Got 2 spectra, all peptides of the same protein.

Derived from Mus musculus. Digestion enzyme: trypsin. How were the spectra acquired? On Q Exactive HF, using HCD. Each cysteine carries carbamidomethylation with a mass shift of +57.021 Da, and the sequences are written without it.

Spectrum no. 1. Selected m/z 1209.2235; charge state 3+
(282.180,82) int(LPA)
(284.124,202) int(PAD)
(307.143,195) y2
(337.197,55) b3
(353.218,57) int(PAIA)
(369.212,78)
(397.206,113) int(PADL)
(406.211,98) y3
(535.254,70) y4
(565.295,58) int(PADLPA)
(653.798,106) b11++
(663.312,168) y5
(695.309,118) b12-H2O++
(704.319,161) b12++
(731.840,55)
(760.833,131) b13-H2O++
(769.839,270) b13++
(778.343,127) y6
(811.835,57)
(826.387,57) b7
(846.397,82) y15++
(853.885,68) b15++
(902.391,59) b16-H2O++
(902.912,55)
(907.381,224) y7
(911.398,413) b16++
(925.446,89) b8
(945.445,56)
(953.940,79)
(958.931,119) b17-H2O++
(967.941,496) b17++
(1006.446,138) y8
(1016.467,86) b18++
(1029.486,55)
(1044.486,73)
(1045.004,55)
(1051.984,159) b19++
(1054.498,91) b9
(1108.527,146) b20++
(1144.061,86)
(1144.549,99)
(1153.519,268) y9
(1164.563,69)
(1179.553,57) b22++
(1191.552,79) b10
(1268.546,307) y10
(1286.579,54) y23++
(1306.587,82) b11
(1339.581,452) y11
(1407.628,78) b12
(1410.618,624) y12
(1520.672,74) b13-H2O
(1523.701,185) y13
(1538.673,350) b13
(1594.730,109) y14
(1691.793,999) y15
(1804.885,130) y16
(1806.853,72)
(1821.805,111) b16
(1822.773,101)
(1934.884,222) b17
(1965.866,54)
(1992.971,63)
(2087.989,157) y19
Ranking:
- KAHCLSEVEHDTMPADLPAIAADFVEDQEVCK | 99%

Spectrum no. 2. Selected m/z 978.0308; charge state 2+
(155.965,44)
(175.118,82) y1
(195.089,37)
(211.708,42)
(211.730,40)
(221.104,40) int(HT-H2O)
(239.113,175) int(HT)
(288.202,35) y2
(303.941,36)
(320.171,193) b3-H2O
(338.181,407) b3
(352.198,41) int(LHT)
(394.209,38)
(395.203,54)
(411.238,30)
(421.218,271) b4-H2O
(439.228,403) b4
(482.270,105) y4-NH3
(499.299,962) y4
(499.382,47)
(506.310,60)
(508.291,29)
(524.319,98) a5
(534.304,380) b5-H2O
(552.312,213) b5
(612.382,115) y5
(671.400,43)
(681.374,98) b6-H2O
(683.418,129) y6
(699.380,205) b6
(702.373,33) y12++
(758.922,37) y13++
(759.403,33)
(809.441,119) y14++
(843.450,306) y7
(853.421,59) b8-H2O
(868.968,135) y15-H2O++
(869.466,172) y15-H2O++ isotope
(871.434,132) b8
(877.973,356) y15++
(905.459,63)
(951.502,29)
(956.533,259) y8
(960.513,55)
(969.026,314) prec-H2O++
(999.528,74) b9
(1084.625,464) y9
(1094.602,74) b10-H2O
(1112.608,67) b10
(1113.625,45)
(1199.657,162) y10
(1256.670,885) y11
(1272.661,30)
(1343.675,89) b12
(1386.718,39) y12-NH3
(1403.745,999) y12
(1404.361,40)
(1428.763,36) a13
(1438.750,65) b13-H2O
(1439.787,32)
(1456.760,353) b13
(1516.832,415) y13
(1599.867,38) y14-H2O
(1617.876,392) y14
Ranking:
- SLHTLFGDKLCAIPNLR | 99%

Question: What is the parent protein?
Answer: Albumin (Alb, P07724).

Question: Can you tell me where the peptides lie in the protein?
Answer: SLHTLFGDKLCAIPNLR (89-105), KAHCLSEVEHDTMPADLPAIAADFVEDQEVCK (310-341).

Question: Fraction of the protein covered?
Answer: They cover 8% of the protein, 49 of its 608 residues.